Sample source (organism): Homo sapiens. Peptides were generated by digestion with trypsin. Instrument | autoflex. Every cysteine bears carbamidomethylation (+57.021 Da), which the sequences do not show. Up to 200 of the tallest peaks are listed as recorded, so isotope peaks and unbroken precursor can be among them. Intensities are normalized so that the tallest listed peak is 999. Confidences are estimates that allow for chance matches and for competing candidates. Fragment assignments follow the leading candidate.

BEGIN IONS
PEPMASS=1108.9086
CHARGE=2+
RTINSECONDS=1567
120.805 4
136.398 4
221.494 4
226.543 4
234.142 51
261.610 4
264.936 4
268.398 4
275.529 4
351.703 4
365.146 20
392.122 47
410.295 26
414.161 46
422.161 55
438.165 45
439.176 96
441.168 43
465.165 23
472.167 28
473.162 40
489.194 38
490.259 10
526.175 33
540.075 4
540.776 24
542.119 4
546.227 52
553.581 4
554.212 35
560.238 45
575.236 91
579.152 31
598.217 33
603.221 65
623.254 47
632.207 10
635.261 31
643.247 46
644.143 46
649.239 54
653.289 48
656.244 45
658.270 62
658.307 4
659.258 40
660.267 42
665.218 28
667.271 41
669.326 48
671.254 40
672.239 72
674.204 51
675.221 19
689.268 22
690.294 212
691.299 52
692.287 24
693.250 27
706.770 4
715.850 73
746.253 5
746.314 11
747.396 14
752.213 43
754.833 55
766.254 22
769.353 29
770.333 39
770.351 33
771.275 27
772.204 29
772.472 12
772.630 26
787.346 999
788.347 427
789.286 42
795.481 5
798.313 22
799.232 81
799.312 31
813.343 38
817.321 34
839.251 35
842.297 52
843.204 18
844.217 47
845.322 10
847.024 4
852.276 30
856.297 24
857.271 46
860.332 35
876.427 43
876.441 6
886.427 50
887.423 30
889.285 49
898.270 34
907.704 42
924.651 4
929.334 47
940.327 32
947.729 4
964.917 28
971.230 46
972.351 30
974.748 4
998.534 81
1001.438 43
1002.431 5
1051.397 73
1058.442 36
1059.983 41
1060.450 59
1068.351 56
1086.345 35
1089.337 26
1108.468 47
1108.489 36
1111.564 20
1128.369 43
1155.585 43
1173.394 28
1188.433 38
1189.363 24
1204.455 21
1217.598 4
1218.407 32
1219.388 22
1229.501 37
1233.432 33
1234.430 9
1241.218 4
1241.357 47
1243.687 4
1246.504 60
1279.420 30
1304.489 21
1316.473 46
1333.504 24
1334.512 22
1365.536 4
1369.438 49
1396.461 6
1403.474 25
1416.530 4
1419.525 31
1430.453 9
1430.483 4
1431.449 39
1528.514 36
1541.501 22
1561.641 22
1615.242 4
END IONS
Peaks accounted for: 234.142 (y2+), 690.294 (y6+), 787.346 (y7+), 886.427 (y8+), 1001.438 (y9+), 1246.504 (y11+), 489.194 (b5+), 560.238 (b6+), 689.268 (b7+), 1430.483 (b13+), 575.236 (y5-H2O+), 770.333 (y7-NH3+), 1229.501 (y11-NH3+), 856.297 (y15-NH3++), 472.167 (b5-NH3+), 671.254 (b7-H2O+), 672.239 (b7-NH3+), 839.251 (b8-NH3+), 1233.432 (b12-H3PO4+), 554.212 (int PPEDD), 691.299 (y6+ isotope), 788.347 (y7+ isotope), 887.423 (y8+ isotope), 1234.430 (b12-H3PO4+ isotope)
Call: GSSEQAES(+79.97)DNMDVPPEDDSK, 0.90
Monoisotopic mass: 2215.8100 Da | Error: -3.3 ppm | Explained intensity: 39% | Source protein: Interleukin enhancer-binding factor 3 (ILF3, Q12906) | Organism: Homo sapiens | Neutral mass: 2215.803 Da | Order not shown by the fragments: G1-Q5, S8-D9, N10-M11, P15-D18, S19-K20